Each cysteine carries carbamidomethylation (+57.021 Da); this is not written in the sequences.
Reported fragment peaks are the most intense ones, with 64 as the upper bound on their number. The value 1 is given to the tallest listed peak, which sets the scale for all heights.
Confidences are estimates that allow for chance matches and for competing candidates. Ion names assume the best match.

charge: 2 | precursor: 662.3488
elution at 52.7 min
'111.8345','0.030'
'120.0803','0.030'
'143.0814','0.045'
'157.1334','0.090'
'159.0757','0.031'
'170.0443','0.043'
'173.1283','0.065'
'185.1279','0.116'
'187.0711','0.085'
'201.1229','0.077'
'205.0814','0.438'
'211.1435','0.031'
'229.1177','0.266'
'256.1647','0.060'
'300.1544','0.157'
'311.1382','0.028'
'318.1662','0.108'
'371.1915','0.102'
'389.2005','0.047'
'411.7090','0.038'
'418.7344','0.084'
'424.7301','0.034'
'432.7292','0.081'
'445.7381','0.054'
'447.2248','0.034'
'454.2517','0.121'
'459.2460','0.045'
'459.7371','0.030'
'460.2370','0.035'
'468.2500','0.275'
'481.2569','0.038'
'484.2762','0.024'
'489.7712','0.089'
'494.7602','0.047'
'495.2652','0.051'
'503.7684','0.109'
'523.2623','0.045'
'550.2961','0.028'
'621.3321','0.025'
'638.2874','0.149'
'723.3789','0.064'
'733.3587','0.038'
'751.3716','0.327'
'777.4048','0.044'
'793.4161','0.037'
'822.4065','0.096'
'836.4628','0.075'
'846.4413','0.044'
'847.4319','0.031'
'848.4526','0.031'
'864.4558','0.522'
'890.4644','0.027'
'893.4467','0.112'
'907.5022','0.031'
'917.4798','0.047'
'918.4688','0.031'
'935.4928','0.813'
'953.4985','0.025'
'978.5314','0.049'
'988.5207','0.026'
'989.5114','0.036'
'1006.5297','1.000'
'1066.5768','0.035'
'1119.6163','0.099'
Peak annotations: 143.0814 AA internal | 157.1334 LA-CO internal | 159.0757 b2 | 185.1279 LA internal | 187.0711 y2-H2O | 201.1229 DL-CO internal | 205.0814 y2 | 229.1177 DL internal | 256.1647 LAA internal | 300.1544 y3-H2O | 311.1382 b6-NH3++ | 318.1662 y3 | 371.1915 y4-H2O | 389.2005 y4 | 432.7292 b8++ | 459.2460 b9-H2O++ | 459.7371 b9-NH3++ | 460.2370 y5 | 468.2500 b9++ | 494.7602 b10-H2O++ | 495.2652 a5 | 503.7684 b10++ | 523.2623 b5 | 638.2874 b6 | 723.3789 a7 | 733.3587 b7-H2O | 751.3716 b7 | 836.4628 a8 | 846.4413 b8-H2O | 847.4319 b8-NH3 | 864.4558 b8 | 907.5022 a9 | 917.4798 b9-H2O | 918.4688 b9-NH3 | 935.4928 b9 | 978.5314 a10 | 988.5207 b10-H2O | 989.5114 b10-NH3 | 1006.5297 b10 | 1119.6163 b11
Candidate sequences:
1. ASNLHDLLAALDA (prob. 99%)
PTMs: none
Calculated monoisotopic mass: 1322.6830 Da
Error: +0.0 ppm
Share of listed intensity explained: 83%
Backbone bonds with an ion: 8 of 12

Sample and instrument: The sample: run type: standard; material: synthetic tryptic peptide pool. Instrument: Orbitrap Fusion ETD, HCD. Material: synthetic peptides.